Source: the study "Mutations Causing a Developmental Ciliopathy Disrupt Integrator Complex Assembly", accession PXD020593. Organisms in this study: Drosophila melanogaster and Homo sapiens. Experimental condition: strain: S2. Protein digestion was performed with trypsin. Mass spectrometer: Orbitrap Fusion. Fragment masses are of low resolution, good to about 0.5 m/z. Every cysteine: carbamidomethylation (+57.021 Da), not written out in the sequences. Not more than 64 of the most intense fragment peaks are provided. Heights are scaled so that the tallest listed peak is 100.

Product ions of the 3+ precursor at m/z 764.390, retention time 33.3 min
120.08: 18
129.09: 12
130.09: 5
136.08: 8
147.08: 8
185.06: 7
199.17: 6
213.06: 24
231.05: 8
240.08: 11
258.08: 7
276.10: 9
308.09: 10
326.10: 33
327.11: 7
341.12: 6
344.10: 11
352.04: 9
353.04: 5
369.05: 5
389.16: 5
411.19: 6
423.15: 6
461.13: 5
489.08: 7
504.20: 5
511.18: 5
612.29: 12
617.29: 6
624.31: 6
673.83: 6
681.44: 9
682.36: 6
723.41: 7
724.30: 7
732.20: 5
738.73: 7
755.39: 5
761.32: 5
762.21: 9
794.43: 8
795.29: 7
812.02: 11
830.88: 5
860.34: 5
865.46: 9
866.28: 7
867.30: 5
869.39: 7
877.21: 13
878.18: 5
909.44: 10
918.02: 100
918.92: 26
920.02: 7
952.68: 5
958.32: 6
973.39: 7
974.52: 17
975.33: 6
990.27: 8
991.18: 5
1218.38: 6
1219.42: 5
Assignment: ETIIPDLYKDLLDEEDIEK
Chance of being right: 99%
Close rivals: none close
Modifications: none
Species: Drosophila melanogaster
Precursor neutral mass: 2290.148 Da
Order taken from the database: E1-T2, D10-L11
Fragment ions:
mz,ion
129.09,y1-H2O
136.08,immonium Y
147.08,y1
213.06,b2-H2O
231.05,b2
258.08,y2-H2O
276.10,y2
326.10,b3-H2O
344.10,b3
389.16,y3
504.20,y4
612.29,y15+++
673.83,y11++
755.39,y12++
762.21,y6
812.02,y13++
869.39,y14++
877.21,y7
878.18,y7 13C
909.44,y15-NH3++ or y15-H2O++
918.02,y15++
973.39,y8-NH3
974.52,y16++
990.27,y8
991.18,y8 13C
1218.38,y10
1219.42,y10 13C